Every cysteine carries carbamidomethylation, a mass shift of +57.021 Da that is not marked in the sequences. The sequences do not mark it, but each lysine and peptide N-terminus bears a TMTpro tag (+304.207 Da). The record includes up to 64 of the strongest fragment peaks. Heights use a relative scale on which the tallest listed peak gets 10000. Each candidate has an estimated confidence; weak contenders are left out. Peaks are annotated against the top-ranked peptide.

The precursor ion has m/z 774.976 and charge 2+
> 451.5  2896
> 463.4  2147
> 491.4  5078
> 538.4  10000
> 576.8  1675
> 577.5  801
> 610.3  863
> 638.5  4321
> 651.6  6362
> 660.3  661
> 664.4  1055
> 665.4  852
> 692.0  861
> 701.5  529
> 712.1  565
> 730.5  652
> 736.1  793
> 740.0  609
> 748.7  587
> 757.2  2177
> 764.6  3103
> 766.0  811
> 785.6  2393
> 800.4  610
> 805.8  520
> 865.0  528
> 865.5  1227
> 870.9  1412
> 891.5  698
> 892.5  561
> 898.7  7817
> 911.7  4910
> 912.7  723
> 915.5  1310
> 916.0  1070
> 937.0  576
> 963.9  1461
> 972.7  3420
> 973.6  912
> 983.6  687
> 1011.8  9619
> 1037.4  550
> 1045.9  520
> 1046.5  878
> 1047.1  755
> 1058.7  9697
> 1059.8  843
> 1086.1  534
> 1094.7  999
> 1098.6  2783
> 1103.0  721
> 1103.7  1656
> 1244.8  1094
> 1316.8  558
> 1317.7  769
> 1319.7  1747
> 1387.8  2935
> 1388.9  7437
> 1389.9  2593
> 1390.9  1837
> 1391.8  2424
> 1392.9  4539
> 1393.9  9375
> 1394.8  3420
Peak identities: 451.5 = y1, 463.4 = a1, 491.4 = b1, 538.4 = y2, 610.3 = a2, 638.5 = b2, 651.6 = y3, 764.6 = y4, 766.0 = parent-H2O(2+), 785.6 = b3, 898.7 = b4, 911.7 = y5, 912.7 = y5+i, 983.6 = a5, 1011.8 = b5, 1058.7 = y6, 1059.8 = y6+i, 1098.6 = b6
Top candidate: WFFLISK
Reliability: more likely than not, 65%
Other candidates: WFFLLSK, less likely, 35%
Leucine and isoleucine cannot be told apart here.
Precursor neutral mass: 1547.937 Da

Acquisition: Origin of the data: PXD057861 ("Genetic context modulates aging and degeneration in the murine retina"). Source organism: Mus musculus. Experimental condition: material: retina; mixed conditions: nine mouse strains at 4, 12 and 18 months, both sexes, plus pooled carrier channel. Proteolysis: trypsin. MS2 spectra: CID, acquired on Orbitrap Eclipse. Fragment masses are of low resolution, good to about 0.5 m/z.